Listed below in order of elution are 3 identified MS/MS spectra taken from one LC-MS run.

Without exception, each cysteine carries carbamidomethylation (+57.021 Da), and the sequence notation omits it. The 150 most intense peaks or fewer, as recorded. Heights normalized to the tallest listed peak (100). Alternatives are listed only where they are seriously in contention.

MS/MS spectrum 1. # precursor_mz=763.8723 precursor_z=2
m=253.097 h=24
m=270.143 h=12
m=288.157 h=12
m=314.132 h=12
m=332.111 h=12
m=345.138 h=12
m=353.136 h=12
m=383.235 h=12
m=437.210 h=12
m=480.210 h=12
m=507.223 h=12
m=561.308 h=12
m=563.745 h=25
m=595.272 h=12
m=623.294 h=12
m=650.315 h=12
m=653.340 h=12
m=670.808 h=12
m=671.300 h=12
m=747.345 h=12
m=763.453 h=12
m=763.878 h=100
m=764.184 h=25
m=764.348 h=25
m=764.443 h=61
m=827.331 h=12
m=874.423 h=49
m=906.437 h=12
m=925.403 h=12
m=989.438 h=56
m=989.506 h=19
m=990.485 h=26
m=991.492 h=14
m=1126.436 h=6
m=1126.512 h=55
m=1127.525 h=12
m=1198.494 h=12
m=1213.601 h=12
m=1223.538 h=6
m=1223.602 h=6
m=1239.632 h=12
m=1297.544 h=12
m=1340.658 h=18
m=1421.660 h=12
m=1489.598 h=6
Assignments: 874.423 (y7) | 989.438 (y8 +D) | 1126.512 (y9 +H) | 563.745 (y9 2+) | 1340.658 (y11 +TL) | 670.808 (y11 2+) | 288.157 (b3 +SVT) | 653.340 (b6 +LHD) | 270.143 (b3-H2O) | 383.235 (b4-H2O) | 763.878 (precursor 2+) | 1127.525 (y9 iso1)
Ranking:
#1 SVTLHDQGQAEWR (90%)
Modified residues: none
Share of listed intensity explained: 44%
Cleavages seen: 5 of 12
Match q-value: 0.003

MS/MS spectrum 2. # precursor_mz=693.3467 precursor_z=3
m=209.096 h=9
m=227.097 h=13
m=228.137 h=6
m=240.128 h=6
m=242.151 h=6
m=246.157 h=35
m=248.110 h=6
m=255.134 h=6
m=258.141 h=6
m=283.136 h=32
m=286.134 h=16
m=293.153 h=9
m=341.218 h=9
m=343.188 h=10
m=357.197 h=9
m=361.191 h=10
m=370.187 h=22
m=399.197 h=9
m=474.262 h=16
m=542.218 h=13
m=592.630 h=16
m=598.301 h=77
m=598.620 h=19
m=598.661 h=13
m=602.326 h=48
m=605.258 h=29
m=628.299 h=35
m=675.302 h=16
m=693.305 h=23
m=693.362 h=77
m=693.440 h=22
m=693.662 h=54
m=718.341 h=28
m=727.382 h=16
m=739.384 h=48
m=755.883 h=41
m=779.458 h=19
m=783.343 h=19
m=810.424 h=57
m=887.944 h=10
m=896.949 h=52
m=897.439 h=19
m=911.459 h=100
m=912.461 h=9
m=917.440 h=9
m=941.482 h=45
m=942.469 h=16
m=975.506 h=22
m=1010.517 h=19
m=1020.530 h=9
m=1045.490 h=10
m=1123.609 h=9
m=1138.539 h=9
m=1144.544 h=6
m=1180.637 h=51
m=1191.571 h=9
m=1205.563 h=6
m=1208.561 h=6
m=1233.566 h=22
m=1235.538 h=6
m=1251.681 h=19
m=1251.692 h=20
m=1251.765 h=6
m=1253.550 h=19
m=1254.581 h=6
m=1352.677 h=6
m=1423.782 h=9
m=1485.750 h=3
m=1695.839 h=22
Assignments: 474.262 (y4) | 602.326 (y6 +GA) | 739.384 (y7 +H) | 810.424 (y8 +A) | 911.459 (y9 +T) | 1010.517 (y10 +V) | 1123.609 (y11 +L) | 1180.637 (y12 +G) | 1251.681 (y13 +A) | 755.883 (y16 2+ +SGD) | 1695.839 (y18 +GQ) | 896.949 (y19 2+ +P) | 598.301 (y19 3+) | 286.134 (b3 +VGE) | 887.944 (b20 2+) | 293.153 (y6-NH3 2+) | 361.191 (y7-H2O 2+) | 258.141 (a3) | 242.151 (internal AGL) | 341.218 (internal AGLV) | 542.218 (internal PGQSGD) | 912.461 (y9 iso1)
Ranking:
#1 VGEPGQSGDAGLVTAHGAGLER (99%)
Modified residues: none
Share of listed intensity explained: 44%
Cleavages seen: 13 of 21
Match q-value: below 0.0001

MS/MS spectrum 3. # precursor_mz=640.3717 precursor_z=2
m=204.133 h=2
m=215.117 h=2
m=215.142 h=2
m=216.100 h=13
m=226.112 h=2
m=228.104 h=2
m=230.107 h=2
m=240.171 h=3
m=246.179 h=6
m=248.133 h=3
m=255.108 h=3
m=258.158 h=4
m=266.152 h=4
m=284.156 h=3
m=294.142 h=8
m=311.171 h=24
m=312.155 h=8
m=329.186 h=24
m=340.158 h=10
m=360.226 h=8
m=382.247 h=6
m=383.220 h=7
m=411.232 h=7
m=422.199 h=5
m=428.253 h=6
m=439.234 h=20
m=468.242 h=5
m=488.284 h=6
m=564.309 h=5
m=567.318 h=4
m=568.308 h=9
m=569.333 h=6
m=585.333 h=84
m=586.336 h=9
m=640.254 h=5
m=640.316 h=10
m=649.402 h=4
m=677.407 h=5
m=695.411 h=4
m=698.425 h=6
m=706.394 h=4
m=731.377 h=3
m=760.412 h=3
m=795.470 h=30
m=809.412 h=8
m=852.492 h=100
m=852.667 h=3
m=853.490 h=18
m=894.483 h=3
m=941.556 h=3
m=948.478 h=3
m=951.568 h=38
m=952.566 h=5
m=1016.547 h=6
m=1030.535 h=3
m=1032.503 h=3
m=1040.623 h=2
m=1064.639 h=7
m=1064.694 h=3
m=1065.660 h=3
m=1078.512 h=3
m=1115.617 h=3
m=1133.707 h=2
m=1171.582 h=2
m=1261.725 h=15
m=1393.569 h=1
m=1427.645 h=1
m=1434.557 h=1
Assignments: 246.179 (y2 +VK) | 360.226 (y3 +N) | 488.284 (y5 +GA) | 585.333 (y6 +P) | 698.425 (y7 +L) | 795.470 (y8 +P) | 852.492 (y9 +G) | 951.568 (y10 +V) | 1064.639 (y11 +L) | 216.100 (b2 +QS) | 329.186 (b3 +L) | 428.253 (b4 +V) | 695.411 (b7 +GPL) | 568.308 (y6-NH3) | 311.171 (b3-H2O) | 312.155 (b3-NH3) | 411.232 (b4-NH3) | 468.242 (b5-NH3) | 564.309 (b6-H2O) | 677.407 (b7-H2O) | 1016.547 (b11-H2O) | 1115.617 (b12-H2O) | 439.234 (internal PGANV) | 586.336 (y6 iso1) | 853.490 (y9 iso1) | 952.566 (y10 iso1)
Ranking:
#1 QSLVGPLPGANVK (99%)
Modified residues: none
Share of listed intensity explained: 74%
Cleavages seen: 9 of 12
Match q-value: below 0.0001

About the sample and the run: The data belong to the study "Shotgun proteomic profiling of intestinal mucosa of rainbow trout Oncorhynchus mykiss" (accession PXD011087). Biological source: Oncorhynchus mykiss. Posterior intestinal mucosa scraped, pooled from 3 fish, lysed in urea/thiourea/CHAPS buffer, FASP digestion with trypsin/Lys-C, iRT peptides spiked; microflow C18 LC on TripleTOF 5600+, information-dependent acquisition (Top-40) for library, SWATH for quantification. The sample: material: posterior intestinal mucosa; treatment: Yersinia ruckeri biotype 1 (CSF007-82) bath exposure; time: 3 days post exposure; extract: FASP tryptic digest. Digestion of the proteins employed trypsin. Spectra were acquired on TripleTOF 5600.